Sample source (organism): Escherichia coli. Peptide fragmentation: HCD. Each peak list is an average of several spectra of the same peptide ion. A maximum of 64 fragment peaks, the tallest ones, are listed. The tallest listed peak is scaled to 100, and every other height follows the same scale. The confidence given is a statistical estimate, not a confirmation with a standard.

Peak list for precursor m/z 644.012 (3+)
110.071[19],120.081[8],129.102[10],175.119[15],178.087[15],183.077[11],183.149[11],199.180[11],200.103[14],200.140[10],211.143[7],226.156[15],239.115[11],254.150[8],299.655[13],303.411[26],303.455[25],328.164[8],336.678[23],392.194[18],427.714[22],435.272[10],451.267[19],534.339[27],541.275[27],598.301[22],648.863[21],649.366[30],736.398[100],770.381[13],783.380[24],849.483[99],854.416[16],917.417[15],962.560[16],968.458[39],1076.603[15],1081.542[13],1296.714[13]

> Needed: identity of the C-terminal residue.
Arginine, symbol R.

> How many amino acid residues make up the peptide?
17 residues in total.

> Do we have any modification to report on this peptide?
Yes. Present: oxidation on M5.

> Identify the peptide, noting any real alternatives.
HTLVM[Oxidation]GQANIISDVFIR
Reliability: confident
Runners-up: -

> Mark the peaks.
110.07 immonium H; 120.08 immonium F; 175.12 y(1); 200.10 internal QA; 239.12 b(2); 299.66 b(5)^2+; 328.16 b(6)^2+; 392.19 b(7)^2+; 427.71 b(8)^2+; 435.27 y(3); 451.27 b(4); 534.34 y(4); 541.28 b(10)^2+; 598.30 b(5); 649.37 y(5); 736.40 y(6); 783.38 b(7); 849.48 y(7); 854.42 b(8); 962.56 y(8); 968.46 b(9); 1076.60 y(9); 1081.54 b(10)